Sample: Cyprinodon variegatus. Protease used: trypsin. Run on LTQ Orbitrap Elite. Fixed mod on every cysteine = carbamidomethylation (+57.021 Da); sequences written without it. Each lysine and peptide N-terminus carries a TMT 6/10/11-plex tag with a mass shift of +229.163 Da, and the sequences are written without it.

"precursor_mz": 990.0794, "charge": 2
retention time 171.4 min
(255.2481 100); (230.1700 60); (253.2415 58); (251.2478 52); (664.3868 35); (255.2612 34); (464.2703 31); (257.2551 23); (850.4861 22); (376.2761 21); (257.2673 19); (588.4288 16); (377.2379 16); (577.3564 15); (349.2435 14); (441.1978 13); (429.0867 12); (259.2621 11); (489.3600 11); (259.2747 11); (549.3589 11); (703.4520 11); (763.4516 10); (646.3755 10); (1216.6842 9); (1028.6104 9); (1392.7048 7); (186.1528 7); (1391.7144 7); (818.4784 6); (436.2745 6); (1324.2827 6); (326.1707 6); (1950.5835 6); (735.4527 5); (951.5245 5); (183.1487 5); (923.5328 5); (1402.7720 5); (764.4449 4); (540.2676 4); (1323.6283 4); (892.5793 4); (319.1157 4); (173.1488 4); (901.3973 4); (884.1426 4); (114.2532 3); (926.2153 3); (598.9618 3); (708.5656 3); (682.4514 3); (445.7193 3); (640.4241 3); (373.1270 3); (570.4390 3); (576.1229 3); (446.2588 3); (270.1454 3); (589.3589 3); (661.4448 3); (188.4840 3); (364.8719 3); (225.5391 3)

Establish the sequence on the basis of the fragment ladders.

The precursor at m/z 990.0794, charge 2+, has a neutral mass of 1978.144 Da.

y ladder as read from the C-terminus, with water plus a proton (19.018) as the base:
y1 376.2761: +357.2583 = K(+229.16)
y2 489.3600: +113.0839 = L/I
y3 588.4288: +99.0688 = V
y4 703.4520: +115.0232 = D
y5 818.4784: +115.0264 = D
y7 1028.6104: +210.1320 = possibly L/I + P (order not shown)
y9 1216.6842: +188.0738 = possibly G + M, or S + T (order not shown)
y ion 1402.7720: +186.0878 = possibly W, or S + V (order not shown)
The whole peptide (MH+) lies 576.38 above the last y ion, matching a stretch that the mass alone does not identify

b series, N-terminal end first, starting from the mass of a proton (1.007):
b1 377.2379: +376.2306 = F with the terminal +229.16
b2 464.2703: +87.0324 = S
b3 577.3564: +113.0861 = L/I
b4 664.3868: +87.0304 = S
b5 763.4516: +99.0648 = V
b6 850.4861: +87.0345 = S
b7 951.5245: +101.0384 = T
b ion 1391.7144: +440.1899 = a stretch that the mass alone does not identify
(MH+ - H2O) less the final b ion: 569.43 = a stretch that the mass alone does not identify

What the steps support is FSLSVST(210.1320 Da)DDVLK; they leave the rest open. I and L are not distinguished.

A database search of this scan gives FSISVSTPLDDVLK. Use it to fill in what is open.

Gap 210.1320 -> PL (210.137)
Whole peptide: calculated 1978.139 Da, measured 1978.144.

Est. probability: 99%
Marked peaks: {"y1+": 376.2761, "y2+": 489.3600, "y3+": 588.4288, "y4+": 703.4520, "y5+": 818.4784, "y7+": 1028.6104, "y9+": 1216.6842, "y11+": 1402.7720, "b1+": 377.2379, "b2+": 464.2703, "b3+": 577.3564, "b4+": 664.3868, "b5+": 763.4516, "b6+": 850.4861, "b7+": 951.5245, "b11+": 1391.7144, "b2-H2O+": 446.2588, "b4-H2O+": 646.3755, "a1+": 349.2435, "a2+": 436.2745, "a3+": 549.3589, "a5+": 735.4527, "a7+": 923.5328, "int. PLD": 326.1707, "int. PLDD": 441.1978, "int. PLDDV": 540.2676, "whole tag": 230.1700}